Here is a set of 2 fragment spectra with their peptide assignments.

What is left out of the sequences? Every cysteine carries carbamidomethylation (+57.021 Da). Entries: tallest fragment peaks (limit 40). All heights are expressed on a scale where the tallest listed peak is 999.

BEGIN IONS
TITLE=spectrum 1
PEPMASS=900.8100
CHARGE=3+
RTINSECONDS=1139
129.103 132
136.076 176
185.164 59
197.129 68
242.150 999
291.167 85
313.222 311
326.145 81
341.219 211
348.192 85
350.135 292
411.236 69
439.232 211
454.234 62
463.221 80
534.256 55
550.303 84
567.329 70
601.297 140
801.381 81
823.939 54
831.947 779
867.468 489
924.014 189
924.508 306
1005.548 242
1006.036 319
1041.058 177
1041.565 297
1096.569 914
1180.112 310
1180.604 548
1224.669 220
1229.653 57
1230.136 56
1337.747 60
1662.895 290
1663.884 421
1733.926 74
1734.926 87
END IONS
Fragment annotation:
- 291.167: y3
- 454.234: y4
- 601.297: y5
- 801.381: y7
- 1096.569: y10
- 1224.669: y11
- 1337.747: y12
- 1662.895: y15
- 831.947: y15^2+
- 1733.926: y16
- 867.468: y16^2+
- 924.014: y17^2+
- 1005.548: y18^2+
- 1041.058: y19^2+
- 1180.112: y21^2+
- 1229.653: y22^2+
- 242.150: b3
- 341.219: b4
- 129.103: y1-18
- 1041.565: b20-17^2+
- 313.222: a4
- 197.129: internal-PV
- 326.145: internal-PNN
- 348.192: internal-AYL
- 350.135: internal-YDA
- 439.232: internal-PNNL
- 463.221: internal-DAYL
- 567.329: internal-PNNLK
- 136.076: Y immonium
- 924.508: y17^2+ iso1
- 1180.604: y21^2+ iso1
- 1734.926: y16 iso1
Likeliest peptide: AGLVYDAYLAPNNLKPVVAEFYGSK via the M+1 peak 0.90
Protein: Serotransferrin (TF, P02787)

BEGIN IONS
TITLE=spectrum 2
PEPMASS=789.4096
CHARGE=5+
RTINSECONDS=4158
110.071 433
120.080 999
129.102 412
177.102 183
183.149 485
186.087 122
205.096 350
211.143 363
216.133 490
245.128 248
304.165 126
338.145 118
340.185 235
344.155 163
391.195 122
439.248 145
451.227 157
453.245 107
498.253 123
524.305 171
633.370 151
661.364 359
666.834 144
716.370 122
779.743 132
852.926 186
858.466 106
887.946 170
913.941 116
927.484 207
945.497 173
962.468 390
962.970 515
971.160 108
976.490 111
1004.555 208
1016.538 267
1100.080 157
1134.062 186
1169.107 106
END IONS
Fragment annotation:
- 913.941: y17^2+
- 962.468: y18^2+
- 1134.062: y21^2+
- 976.490: y27^3+
- 205.096: b2
- 304.165: b3
- 391.195: b4
- 858.466: b8
- 945.497: b9
- 1016.538: b10
- 927.484: b9-18
- 177.102: a2
- 338.145: internal-AEH
- 340.185: internal-PLE
- 344.155: internal-SANA
- 451.227: internal-IAEH
- 498.253: internal-PLESA
- 524.305: internal-PIIAE
- 661.364: internal-PIIAEH
- 110.071: H immonium
- 120.080: F immonium
- 962.970: y18^2+ iso1
Likeliest peptide: FGVSKPLESAPIIAEHPFVPPSAPTRPEVYHVSANAM 0.90
Protein: Titin (TTN, Q8WZ42)

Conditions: The sample was obtained from Homo sapiens. Ions fragmented via HCD.